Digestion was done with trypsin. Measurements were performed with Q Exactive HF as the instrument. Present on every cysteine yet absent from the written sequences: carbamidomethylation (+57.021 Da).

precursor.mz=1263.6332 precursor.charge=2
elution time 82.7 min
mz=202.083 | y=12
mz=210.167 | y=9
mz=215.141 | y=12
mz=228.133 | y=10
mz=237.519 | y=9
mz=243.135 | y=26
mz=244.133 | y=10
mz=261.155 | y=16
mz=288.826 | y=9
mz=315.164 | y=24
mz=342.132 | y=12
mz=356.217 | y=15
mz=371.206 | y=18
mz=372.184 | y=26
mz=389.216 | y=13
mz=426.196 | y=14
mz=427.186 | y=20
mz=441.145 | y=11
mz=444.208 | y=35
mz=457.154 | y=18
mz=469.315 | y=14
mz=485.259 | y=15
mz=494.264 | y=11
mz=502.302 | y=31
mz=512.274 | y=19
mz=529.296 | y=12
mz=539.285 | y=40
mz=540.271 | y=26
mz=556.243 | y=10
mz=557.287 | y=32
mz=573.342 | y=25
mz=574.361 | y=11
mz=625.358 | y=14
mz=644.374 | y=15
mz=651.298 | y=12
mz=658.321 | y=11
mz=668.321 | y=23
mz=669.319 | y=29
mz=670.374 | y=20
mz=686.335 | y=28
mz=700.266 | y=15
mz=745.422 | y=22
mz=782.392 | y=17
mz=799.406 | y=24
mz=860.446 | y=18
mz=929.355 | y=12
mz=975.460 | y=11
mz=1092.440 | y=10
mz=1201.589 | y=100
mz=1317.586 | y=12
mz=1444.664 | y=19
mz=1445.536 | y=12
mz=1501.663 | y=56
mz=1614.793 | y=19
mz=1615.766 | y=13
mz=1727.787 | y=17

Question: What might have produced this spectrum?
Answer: EISNLEILLGGADPEDDTAALQNK (99%)

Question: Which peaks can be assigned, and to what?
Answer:
- y11, 1201.589
- y15, 1501.663
- b5-H2O, 539.285
- b4, 444.208
- b5, 557.287
- y4, 502.302
- b6-NH3, 669.319
- b6, 686.335
- y3-NH3, 372.184
- b5-NH3, 540.271
- b2, 243.135
- y5, 573.342
- internal-ISN, 315.164
- b7, 799.406
- b6-H2O, 668.321
- y7, 745.422
- b4-NH3, 427.186
- y14, 1444.664
- y16, 1614.793
- y8, 860.446
- internal-DPED, 457.154
- y3-H2O, 371.206
- b7-NH3, 782.392
- y2, 261.155
- internal-LEI, 356.217
- y6, 644.374
- b4-H2O, 426.196
- y3, 389.216
- a2, 215.141
- internal-SN, 202.083
- a5, 529.296
- internal-DPE, 342.132
- y9, 975.460
- y2-NH3, 244.133
- internal-NL, 228.133